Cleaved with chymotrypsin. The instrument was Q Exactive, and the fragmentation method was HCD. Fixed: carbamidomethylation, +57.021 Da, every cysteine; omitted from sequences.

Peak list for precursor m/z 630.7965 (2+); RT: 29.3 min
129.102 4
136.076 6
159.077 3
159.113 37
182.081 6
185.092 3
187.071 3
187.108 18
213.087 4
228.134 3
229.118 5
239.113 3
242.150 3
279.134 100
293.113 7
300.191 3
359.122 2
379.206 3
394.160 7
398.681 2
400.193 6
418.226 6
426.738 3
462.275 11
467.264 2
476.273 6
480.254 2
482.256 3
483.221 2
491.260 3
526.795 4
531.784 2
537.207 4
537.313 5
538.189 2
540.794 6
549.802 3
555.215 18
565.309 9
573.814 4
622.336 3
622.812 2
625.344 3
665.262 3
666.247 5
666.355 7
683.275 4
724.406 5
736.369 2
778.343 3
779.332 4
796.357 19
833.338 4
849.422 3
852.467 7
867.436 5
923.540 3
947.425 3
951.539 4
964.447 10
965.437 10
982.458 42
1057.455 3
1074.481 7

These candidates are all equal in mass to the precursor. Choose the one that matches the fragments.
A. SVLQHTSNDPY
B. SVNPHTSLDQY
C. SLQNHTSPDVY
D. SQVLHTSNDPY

It's A: SVLQHTSNDPY.

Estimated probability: 99%
Matched peaks:
136.076: imm. Y
159.113: a2
182.081: y1
185.092: int(DP-CO)
187.108: b2
213.087: int(DP)
239.113: int(HT)
242.150: int(LQ)
279.134: y2
300.191: b3
379.206: int(LQH)
394.160: y3
480.254: int(LQHT)
483.221: b9-NH3++
537.313: a5
565.309: b5
666.355: b6
833.338: y7
849.422: b8-H2O
867.436: b8
964.447: b9-H2O
965.437: b9-NH3
982.458: b9
1057.455: y9-NH3
1074.481: y9